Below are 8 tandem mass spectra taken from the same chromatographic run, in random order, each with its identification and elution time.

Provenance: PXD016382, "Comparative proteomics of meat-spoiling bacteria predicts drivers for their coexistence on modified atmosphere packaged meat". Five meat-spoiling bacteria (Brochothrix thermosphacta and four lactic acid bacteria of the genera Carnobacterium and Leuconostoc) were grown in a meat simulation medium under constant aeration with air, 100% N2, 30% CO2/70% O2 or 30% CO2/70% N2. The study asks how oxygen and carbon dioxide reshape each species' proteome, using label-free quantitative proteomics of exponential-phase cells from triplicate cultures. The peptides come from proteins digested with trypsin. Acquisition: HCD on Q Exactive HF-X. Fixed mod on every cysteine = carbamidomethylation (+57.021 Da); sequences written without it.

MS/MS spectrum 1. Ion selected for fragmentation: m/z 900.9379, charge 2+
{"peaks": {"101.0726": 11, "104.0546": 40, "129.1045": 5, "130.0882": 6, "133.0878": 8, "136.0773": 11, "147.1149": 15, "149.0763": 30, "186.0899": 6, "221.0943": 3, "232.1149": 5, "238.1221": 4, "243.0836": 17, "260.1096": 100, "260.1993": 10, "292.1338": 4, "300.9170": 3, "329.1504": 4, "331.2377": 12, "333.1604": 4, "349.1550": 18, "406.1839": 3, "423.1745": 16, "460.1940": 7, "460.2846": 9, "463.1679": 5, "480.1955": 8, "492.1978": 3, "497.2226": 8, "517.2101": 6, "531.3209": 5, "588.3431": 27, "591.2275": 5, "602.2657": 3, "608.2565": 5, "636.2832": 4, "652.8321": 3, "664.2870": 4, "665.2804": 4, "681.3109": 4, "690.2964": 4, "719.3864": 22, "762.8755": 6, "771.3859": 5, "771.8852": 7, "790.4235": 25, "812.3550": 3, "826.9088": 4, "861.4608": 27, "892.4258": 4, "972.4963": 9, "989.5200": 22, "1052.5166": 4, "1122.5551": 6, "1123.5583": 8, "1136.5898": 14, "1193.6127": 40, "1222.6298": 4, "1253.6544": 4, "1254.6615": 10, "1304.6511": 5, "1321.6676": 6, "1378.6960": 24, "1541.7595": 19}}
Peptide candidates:
#1 MQYGQGFQAAMGAEAIK: 0.99
Ion assignments: b2 260.11, immonium M 104.05, y12 1193.61, y6 588.34, y9 861.46, y8 790.42, y14 1378.70, y10 989.52, y7 719.39, y15 1541.76, QYG internal 349.16, b2-NH3 243.08, b3 423.17, y1 147.11, y11 1136.59, y3 331.24, immonium Y 136.08, immonium Q 101.07, y2 260.20, y10-NH3 972.50, y4 460.28, b4 480.20, y15²⁺ 13C 771.89, y13 1321.67, y15-NH3²⁺ 762.88, GQ internal 186.09, y1-NH3 130.09, y5 531.32, y15²⁺ 771.39, a2 232.11, y13-NH3 1304.65, b4-NH3 463.17, b5-NH3 591.23, y1-H2O 129.10, b5 608.26, b6 665.28, GAEA internal 329.15, p-NH3²⁺ 892.43, y16-NH3²⁺ 826.91, QY internal 292.13, QGF internal 333.16, YG internal 221.09, y13-NH3²⁺ 652.83, b7 812.36
tR = 49.6 min

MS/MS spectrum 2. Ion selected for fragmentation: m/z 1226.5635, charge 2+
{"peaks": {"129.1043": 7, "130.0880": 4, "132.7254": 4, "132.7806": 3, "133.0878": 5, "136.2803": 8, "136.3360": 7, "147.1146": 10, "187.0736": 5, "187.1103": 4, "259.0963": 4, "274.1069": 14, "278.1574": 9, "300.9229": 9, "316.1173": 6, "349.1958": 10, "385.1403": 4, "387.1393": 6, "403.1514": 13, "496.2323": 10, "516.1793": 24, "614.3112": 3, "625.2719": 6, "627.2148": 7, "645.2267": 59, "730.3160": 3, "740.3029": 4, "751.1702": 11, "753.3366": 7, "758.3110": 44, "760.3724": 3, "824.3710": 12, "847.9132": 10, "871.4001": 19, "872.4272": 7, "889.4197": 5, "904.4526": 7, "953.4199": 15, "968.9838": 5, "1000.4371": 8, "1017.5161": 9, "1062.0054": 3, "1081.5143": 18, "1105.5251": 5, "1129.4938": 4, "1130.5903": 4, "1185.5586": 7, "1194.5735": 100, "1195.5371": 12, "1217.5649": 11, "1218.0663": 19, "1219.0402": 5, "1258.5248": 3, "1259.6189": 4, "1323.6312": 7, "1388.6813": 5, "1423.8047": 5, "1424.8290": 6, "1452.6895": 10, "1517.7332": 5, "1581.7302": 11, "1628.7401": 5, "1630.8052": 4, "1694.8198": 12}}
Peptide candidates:
#1 (-17.03)-QMSGEEILEEEIKEAQEM(+15.99)AMK: 0.99
Ion assignments: b6 645.23, b7 758.31, b5 516.18, p-NH3²⁺ 1218.07, b8 871.40, y9 1081.51, y8 953.42, SGE internal 274.11, SGEE internal 403.15, y7 824.37, y14 1694.82, p-H2O²⁺ 1217.56, y13 1581.73, y1 147.11, y14²⁺ 847.91, y12 1452.69, y3 349.20, y4 496.23, y9-CH4SO 1017.52, y2 278.16, b9 1000.44, y11 1323.63, y6 753.34, y1-H2O 129.10, b6-H2O 627.21, y15²⁺ 904.45, b4 387.14, GEE internal 316.12, y5 625.27, y8-CH4SO 889.42, y19²⁺ 1105.53, b14 1628.74, y16²⁺ 968.98, GE internal 187.07, y13-CH4SO 1517.73, y12-CH4SO 1388.68, b10 1129.49, EE internal 259.10, y1-NH3 130.09, b7-H2O 740.30, a7 730.32, y7-CH4SO 760.37, b11 1258.52, y18²⁺ 1062.01
tR = 61.7 min

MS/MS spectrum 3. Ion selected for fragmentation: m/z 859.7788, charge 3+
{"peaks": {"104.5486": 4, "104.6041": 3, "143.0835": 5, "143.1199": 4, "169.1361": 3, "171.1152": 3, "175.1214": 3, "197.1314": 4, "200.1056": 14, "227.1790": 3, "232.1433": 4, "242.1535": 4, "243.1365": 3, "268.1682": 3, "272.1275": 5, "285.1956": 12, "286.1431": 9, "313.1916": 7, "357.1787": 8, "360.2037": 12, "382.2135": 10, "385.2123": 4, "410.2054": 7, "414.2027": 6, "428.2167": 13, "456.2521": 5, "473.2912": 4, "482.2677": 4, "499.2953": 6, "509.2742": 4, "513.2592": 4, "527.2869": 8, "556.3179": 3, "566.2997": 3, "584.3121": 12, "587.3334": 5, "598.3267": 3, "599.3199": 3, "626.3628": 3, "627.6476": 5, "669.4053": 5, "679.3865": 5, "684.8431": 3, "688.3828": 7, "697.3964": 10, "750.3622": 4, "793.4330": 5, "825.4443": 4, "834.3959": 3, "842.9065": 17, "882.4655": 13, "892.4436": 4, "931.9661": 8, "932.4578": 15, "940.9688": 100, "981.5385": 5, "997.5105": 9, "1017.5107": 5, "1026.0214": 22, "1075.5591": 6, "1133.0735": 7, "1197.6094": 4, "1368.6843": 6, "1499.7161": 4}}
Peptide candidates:
#1 AAGLDVGLPVGQMGNSEVGHTNIGAGR: 0.99
Ion assignments: y19²⁺ 940.97, y21²⁺ 1026.02, y17²⁺ 842.91, y19-NH3²⁺ 932.46, b3 200.11, b5 428.22, y9 882.47, a4 285.20, y4 360.20, b7 584.31, PVGQ internal 382.21, b8 697.40, y20²⁺ 997.51, GLD internal 286.14, b6 527.29, y19-H2O²⁺ 931.97, AGLD internal 357.18, y7 688.38, y23²⁺ 1133.07, b5-H2O 410.21, b4 313.19, y14 1368.68, a6 499.30, y22²⁺ 1075.56, y10 981.54, a8 669.41, b8-H2O 679.39, DVG internal 272.13, y21-NH3²⁺ 1017.51, y6 587.33, b2 143.08, y2 232.14, AGL internal 242.15, y15²⁺ 750.36, GL-CO internal 143.12, y15 1499.72, y10-H2O²⁺ 482.27, y18²⁺ 892.44, y5 473.29, PVGQM internal 513.26, PV internal 197.13, GLDV internal 385.21, b6-H2O 509.27, y8 825.44, y12 1197.61, y1 175.12, PV-CO internal 169.14, b7-H2O 566.30, GL internal 171.12, a7 556.32, GLP internal 268.17, y17-NH3²⁺ 834.40, y14²⁺ 684.84
tR = 50.8 min

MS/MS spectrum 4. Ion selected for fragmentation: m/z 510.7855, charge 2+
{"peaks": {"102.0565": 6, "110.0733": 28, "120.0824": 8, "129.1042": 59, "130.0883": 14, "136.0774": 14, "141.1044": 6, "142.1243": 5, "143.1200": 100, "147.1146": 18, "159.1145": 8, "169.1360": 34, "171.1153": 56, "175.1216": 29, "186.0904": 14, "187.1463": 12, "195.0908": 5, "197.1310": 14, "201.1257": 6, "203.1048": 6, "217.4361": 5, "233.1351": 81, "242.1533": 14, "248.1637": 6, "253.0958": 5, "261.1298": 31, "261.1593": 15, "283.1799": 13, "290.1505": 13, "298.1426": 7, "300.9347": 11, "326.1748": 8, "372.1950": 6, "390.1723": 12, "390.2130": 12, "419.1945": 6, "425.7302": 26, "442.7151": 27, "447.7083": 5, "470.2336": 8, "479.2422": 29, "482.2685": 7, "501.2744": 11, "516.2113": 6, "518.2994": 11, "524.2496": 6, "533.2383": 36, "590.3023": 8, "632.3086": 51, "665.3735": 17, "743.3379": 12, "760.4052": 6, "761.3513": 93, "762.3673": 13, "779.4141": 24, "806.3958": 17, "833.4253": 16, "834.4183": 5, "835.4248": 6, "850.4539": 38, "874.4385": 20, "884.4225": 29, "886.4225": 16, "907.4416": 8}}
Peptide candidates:
#1 GLANFKENK: 0.99
Ion assignments: a2 143.12, y1-H2O 129.10, b2 171.12, y7 850.45, y7²⁺ 425.73, y6 779.41, y1 147.11, y5 665.37, y7-NH3 833.43, y2 261.16, b3 242.15, y1-NH3 130.09, y6²⁺ 390.21, y4-NH3 501.27, y4 518.30, immonium F 120.08, y8²⁺ 482.27, immonium E 102.06, y3-H2O 372.20, b7 760.41
Probably co-isolated: M(+15.99)LEVNEDR, 2+, precursor 511.24. Ions: y1 175.12, b2 261.13, y2 290.15, b3 390.17, y3 419.19, y4 533.24, y5 632.31, y6 761.35, y7 874.44
tR = 29.3 min

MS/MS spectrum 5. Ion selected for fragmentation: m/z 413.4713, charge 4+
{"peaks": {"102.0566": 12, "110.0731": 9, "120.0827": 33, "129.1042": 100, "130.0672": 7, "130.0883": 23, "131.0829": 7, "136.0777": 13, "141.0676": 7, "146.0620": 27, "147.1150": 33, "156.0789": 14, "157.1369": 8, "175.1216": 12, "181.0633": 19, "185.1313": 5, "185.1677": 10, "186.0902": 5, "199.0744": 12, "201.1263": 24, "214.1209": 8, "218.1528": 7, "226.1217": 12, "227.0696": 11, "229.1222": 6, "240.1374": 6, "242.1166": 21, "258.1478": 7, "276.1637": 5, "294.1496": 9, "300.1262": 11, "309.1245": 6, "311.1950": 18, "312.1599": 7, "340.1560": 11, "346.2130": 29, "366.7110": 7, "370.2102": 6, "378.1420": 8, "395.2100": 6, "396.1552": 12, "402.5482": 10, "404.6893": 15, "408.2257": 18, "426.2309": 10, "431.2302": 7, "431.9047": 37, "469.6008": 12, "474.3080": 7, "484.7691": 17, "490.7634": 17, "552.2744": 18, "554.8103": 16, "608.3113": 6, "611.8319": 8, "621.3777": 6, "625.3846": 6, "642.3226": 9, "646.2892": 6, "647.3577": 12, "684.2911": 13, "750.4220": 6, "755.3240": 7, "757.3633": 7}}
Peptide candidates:
#1 EDLANKTEEFKGAAK: 0.99
Ion assignments: y1-H2O 129.10, y12³⁺ 431.90, immonium F 120.08, y1 147.12, y4 346.21, y2-NH3 201.13, y1-NH3 130.09, y11³⁺ 408.23, y6²⁺ 311.20, y9²⁺ 490.76, y10²⁺ 554.81, a1 102.06, y13³⁺ 469.60, y12²⁺ 647.36, b2-H2O 227.07, b3-H2O 340.16, y11²⁺ 611.83, LA-CO internal 157.14, y2 218.15, y8-H2O²⁺ 431.23, y5 474.31, y7-H2O²⁺ 366.71, y10³⁺ 370.21, y7 750.42, DL internal 229.12, y6 621.38, LA internal 185.13, AN internal 186.09
tR = 31.6 min

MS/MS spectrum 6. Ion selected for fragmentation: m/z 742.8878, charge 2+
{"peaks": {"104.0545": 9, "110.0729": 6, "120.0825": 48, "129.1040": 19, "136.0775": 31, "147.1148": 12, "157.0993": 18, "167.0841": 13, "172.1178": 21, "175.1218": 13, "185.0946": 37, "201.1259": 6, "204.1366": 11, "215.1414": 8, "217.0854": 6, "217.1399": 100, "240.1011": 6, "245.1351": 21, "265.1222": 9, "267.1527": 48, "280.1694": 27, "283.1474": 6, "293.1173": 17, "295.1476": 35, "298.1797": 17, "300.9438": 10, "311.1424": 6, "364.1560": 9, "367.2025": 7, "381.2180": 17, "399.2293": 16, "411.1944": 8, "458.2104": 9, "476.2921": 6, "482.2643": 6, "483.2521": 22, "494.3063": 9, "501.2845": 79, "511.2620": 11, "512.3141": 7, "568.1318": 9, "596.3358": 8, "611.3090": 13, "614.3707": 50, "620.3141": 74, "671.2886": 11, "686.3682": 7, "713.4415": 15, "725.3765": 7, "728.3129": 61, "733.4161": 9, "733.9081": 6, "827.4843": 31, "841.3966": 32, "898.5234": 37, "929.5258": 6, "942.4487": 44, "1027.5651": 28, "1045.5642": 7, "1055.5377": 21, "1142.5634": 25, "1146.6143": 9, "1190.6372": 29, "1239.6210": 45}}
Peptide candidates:
#1 FFYEANVLPTQR: 0.99
Ion assignments: y4 501.28, y5 614.37, a2 267.15, immonium F 120.08, y8 898.52, b2 295.15, y7 827.48, immonium Y 136.08, y10 1190.64, y9 1027.57, y6 713.44, y1 175.12, b3 458.21, YEA internal 364.16
tR = 51.3 min

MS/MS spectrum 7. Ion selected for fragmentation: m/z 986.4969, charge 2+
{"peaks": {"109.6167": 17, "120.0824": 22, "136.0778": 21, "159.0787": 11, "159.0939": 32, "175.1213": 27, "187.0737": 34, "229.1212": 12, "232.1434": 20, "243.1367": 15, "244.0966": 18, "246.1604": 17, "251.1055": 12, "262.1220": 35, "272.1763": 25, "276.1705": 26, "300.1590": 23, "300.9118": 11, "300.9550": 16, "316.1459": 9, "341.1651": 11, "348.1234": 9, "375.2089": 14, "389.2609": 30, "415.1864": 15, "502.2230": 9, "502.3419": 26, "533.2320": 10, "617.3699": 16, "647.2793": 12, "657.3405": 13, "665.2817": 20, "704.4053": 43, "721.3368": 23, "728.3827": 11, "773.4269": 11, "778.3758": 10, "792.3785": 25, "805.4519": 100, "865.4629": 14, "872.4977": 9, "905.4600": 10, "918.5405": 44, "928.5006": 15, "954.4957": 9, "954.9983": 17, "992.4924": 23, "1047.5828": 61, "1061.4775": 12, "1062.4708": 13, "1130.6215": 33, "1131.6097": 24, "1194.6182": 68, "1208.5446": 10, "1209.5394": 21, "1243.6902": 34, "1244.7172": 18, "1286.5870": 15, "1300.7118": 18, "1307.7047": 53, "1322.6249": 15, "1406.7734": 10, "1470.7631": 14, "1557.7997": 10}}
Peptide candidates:
#1 GELDSYLM(+15.99)EITSDILTR: 0.99
Ion assignments: y7 805.45, y10 1194.62, y9 1047.58, y11 1307.70, y8 918.54, y6 704.41, b2 187.07, y10-CH4SO 1130.62, y1 175.12, y4 502.34, y2 276.17, b3 300.16, immonium Y 136.08, b6 665.28, p-CH4SO²⁺ 13C 955.00, y5 617.37, b4 415.19, EL internal 243.14, y12 1470.76, LD internal 229.12, b6-H2O 647.28, SY internal 251.11, a2 159.08, y12-CH4SO 1406.77, y13 1557.80, b7 778.38, p-CH4SO²⁺ 954.50, b5 502.22
tR = 69.3 min

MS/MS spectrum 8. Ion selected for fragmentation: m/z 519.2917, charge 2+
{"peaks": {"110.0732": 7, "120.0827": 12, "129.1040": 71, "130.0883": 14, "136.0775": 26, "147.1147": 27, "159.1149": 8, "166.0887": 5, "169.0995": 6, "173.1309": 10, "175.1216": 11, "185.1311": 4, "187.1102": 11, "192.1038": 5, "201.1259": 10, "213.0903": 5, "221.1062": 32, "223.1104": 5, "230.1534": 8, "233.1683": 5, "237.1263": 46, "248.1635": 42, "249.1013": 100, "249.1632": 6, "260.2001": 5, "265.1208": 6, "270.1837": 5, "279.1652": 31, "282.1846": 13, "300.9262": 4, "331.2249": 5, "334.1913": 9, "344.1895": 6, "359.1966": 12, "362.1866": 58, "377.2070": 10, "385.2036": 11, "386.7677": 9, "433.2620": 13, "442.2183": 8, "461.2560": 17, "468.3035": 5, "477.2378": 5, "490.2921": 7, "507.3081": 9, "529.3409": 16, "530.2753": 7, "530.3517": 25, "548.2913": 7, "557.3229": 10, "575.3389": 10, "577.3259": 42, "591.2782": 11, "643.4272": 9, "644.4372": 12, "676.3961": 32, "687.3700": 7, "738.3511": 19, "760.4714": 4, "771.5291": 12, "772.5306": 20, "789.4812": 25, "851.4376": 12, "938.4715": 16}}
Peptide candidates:
#1 (-17.03)-QHLVSIETK: 0.99
Ion assignments: b2 249.10, y1-H2O 129.10, b3 362.19, y5 577.33, y2 248.16, y6 676.40, a2 221.11, y1 147.11, y7 789.48, b4 461.26, y1-NH3 130.09, a4 433.26, y3-H2O 359.20, VS internal 187.11, SI-CO internal 173.13, SI internal 201.13, y3 377.21, a3 334.19, y2-H2O 230.15, VS-CO internal 159.11, b5-H2O 530.28, y4 490.29, b5 548.29, immonium H 110.07, VS-H2O internal 169.10
tR = 40.4 min